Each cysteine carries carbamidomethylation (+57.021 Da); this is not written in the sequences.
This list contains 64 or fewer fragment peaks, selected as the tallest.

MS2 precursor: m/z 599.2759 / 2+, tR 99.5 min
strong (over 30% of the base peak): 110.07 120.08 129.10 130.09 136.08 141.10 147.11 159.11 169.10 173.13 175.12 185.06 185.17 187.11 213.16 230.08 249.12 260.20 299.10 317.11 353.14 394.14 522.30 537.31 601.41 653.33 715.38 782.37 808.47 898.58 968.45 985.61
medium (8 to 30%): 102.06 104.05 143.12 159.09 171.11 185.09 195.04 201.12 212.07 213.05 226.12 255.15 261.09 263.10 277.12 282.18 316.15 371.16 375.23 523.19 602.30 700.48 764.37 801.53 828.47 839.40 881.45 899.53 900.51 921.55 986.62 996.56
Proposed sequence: DNSVEMFDIK - very strong, 99%
Modified residues: none; Calculated mass: 1196.5383 Da; Error: -0.9 ppm; Intensity explained: 43%; Measured neutral mass: 1196.537 Da
Fragment ions:
* 102.06 = immonium E
* 104.05 = immonium M
* 120.08 = immonium F
* 129.10 = y1-18
* 130.09 = y1-17
* 147.11 = y1
* 212.07 = b2-18
* 213.05 = b2-17
* 230.08 = b2
* 260.20 = y2
* 299.10 = b3-18
* 316.15 = int SVE
* 317.11 = b3
* 375.23 = y3
* 394.14 = int MFD
* 522.30 = y4
* 523.19 = int EMFD
* 653.33 = y5
* 764.37 = y6-18
* 782.37 = y6
* 881.45 = y7

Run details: Species sampled: Dreissena rostriformis bugensis. Sample details: material: digestive gland. The peptides come from proteins digested with trypsin. The measurements were made on Q Exactive HF-X.